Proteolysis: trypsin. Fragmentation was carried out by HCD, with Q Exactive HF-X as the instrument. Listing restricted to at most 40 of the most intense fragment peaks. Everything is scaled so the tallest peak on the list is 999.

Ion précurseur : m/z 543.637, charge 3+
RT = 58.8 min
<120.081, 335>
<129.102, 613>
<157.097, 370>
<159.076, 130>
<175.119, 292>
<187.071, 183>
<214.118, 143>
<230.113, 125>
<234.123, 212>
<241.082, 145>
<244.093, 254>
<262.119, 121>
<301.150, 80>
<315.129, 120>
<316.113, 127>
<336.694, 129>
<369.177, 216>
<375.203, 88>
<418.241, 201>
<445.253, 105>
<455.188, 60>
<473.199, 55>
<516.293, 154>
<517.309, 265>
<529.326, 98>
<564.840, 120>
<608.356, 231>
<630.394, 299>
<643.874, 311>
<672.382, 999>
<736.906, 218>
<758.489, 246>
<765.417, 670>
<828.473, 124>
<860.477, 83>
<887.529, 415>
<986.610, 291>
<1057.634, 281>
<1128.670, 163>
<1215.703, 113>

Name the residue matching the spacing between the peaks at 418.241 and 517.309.
They sit 99.068 apart, and that matches valine (V) (residue mass 99.068).

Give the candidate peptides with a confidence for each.
VGGEASAAVEKLVSGVR (very high, 99%)

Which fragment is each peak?
129.102,a2
157.097,b2
159.076,internal AS
175.119,y1
187.071,internal GE
214.118,b3
230.113,internal ASA
244.093,internal GGE
301.150,internal ASAA
315.129,internal GGEA
418.241,y4
517.309,y5
529.326,y10²⁺
564.840,y11²⁺
608.356,y12²⁺
630.394,y6
643.874,y13²⁺
736.906,y15²⁺
758.489,y7
765.417,y16²⁺
887.529,y8
1057.634,y10
1128.670,y11
1215.703,y12

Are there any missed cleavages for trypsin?
The missed-cleavage count is 1, with no cut after K11.

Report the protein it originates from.
CDKN2AIP N-terminal-like protein (Cdkn2aipnl, Q9D211), residues 2 to 18.

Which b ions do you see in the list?
b2 and b3.